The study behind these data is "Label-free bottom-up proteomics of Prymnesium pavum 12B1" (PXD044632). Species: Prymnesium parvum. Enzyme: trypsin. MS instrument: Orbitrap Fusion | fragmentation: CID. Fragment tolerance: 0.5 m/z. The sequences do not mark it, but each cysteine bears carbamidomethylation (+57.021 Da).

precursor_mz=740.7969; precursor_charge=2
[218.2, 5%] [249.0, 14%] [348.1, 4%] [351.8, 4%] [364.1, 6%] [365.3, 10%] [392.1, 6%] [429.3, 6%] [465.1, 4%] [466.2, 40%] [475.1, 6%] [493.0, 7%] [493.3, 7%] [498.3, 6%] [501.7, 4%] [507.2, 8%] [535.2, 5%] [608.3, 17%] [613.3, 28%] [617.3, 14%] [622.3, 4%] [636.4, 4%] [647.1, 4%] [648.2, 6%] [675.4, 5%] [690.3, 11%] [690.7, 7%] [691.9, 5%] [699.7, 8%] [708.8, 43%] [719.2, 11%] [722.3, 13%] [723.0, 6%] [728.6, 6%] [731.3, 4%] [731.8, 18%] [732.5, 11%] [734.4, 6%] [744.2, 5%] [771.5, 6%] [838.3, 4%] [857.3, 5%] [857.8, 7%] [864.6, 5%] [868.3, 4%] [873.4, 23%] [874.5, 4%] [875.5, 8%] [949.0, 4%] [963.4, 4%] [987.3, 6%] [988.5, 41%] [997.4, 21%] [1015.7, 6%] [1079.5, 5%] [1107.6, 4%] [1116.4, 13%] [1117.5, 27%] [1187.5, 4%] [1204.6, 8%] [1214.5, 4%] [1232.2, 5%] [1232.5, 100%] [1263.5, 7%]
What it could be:
1. TM[Oxidation]DEDEMFTFAK 0.99
Modifications: oxidation on M2; Elemental formula: C63H93N13O24S2; Monoisotopic mass: 1479.5898 Da; Mass error: -7.1 ppm; Explained intensity: 61%; From protein: pyridoxal 5'-phosphate synthase (glutamine hydrolyzing) (AB1Y20_006177, A0AB34J3T8)
Interpreted peaks:
y_2 +AK: 218.2
y_3 +F: 365.3
y_4 +T: 466.2
y_5 +F: 613.3
y_7 +EM: 873.4
y_8 +D: 988.5
y_9 +E: 1117.5
y_10 +D: 1232.5
y_11²⁺ +M[Oxidation]: 690.3
b_2 +TM[Oxidation]: 249.0
b_3 +D: 364.1
b_4 +E: 493.3
b_5 +D: 608.3
b_7 +EM: 868.3
b_9 +FT: 1116.4
b_10 +F: 1263.5
y_10-H2O: 1214.5
b_4-H2O: 475.1
b_6-H2O: 719.2
b_8-H2O: 997.4
a_4: 465.1
a_8: 987.3
precursor-H2O²⁺: 731.8
y_7 13C: 874.5